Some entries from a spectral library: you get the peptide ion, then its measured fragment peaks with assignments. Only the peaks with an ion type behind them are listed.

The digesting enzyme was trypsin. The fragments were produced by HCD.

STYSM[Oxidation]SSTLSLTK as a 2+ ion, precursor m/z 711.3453
129.101;10.99% = y1-H2O, 136.074;100.00% = Imm-Y, 147.110;11.15% = y1
189.086;23.77% = b2, 248.159;19.43% = y2, 334.137;22.71% = b3-H2O
448.278;21.25% = y4, 749.430;19.07% = y7, 836.472;53.86% = y8
983.505;23.38% = y9, 1006.529;28.10% = y10-CH4SO, 1070.527;60.55% = y10
Certainty: 0.99

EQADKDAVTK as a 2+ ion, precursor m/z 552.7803
84.080;14.31% = Imm-K-NH3, 129.101;35.41% = y1-H2O, 130.085;11.31% = y1-NH3
147.112;31.89% = y1, 240.097;24.66% = b2-H2O, 248.158;34.96% = y2
258.108;11.45% = b2, 479.746;17.98% = y9-NH3^2+, 533.287;12.47% = y5
543.773;100.00% = precursor-H2O^2+, 661.385;11.69% = y6, 776.404;11.49% = y7
829.435;11.89% = y8-H2O, 847.447;30.88% = y8
Certainty: 0.99